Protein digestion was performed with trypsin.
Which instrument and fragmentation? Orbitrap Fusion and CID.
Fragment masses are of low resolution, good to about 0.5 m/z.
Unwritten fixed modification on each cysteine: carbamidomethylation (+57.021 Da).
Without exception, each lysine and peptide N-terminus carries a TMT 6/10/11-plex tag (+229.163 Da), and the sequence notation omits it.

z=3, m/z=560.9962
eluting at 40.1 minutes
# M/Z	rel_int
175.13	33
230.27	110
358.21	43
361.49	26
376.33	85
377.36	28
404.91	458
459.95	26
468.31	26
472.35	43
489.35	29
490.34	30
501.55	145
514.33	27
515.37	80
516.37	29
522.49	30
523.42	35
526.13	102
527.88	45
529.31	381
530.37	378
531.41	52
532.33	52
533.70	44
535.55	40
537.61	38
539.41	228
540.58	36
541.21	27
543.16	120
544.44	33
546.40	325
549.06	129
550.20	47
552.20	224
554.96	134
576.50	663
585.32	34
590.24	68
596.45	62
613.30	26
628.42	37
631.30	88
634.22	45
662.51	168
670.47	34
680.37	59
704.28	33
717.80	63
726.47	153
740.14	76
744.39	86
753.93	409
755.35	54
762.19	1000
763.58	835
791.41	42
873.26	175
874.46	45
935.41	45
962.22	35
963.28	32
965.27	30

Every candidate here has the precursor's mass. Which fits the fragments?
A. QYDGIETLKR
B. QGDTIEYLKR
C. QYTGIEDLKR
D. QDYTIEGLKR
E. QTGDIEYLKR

Pick B, QGDTIEYLKR.

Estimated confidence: 99%
Ions assigned: {"y_1": 175.13, "b_1": 358.21, "y_4++": 404.91, "y_2-H2O": 514.33, "y_2-NH3": 515.37, "y_2-NH3 isotope": 516.37, "y_6++": 526.13, "p-H2O+++": 554.96, "y_7++": 576.50, "b_4-H2O": 613.30, "y_3-NH3": 628.42, "b_4": 631.30, "y_9++": 662.51, "b_5-H2O": 726.47, "b_5": 744.39, "b_9++": 753.93, "b_6": 873.26}